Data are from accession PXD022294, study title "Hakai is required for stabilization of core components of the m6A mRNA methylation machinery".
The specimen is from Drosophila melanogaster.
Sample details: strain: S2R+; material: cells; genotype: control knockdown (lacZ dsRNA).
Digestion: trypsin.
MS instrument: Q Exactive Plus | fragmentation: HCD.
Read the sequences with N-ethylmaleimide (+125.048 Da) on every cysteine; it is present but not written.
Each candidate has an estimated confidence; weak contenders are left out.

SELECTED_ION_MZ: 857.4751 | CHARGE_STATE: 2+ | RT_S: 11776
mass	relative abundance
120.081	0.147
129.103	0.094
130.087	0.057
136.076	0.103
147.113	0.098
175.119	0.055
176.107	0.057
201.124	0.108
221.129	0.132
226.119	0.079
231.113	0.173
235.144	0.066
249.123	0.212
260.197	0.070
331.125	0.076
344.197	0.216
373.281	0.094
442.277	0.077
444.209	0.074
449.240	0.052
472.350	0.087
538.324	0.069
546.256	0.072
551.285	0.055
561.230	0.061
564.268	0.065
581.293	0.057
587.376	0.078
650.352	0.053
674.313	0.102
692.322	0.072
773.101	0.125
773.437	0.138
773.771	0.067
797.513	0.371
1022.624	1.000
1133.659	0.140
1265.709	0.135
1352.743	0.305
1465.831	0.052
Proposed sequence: FTISDQPQPIDVLLK - almost certain, 99%
Modified residues: none | Chemical formula: C79H128N18O24 | Theoretical neutral mass: 1712.9349 Da | Precursor mass error: +0.4 ppm | Bonds covered: 11 of 14 | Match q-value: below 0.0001 | Protein match: Cullin-associated NEDD8-dissociated protein 1 (Cand1, Q9VKY2) | Protein positions: 1007-1021 | Taxon: Drosophila melanogaster | Residues whose order the peaks leave open: F1-T2, P7-Q8, P9-I10
Peak labels: 120.081 (immonium F) | 129.103 (y1-H2O) | 130.087 (y1-NH3) | 147.113 (y1) | 201.124 (int(IS)) | 221.129 (a2) | 226.119 (int(QP)) | 231.113 (b2-H2O) | 249.123 (b2) | 260.197 (y2) | 331.125 (int(SDQ)) | 344.197 (b3-H2O) | 373.281 (y3) | 444.209 (int(ISDQ)) | 449.240 (b4) | 472.350 (y4) | 538.324 (int(PIDVL)) | 546.256 (b5-H2O) | 551.285 (int(PQPID)) | 564.268 (b5) | 587.376 (y5) | 650.352 (int(PQPIDV)) | 674.313 (b6-H2O) | 692.322 (b6) | 797.513 (y7) | 1022.624 (y9) | 1133.659 (y10-NH3) | 1265.709 (y11) | 1352.743 (y12) | 1465.831 (y13)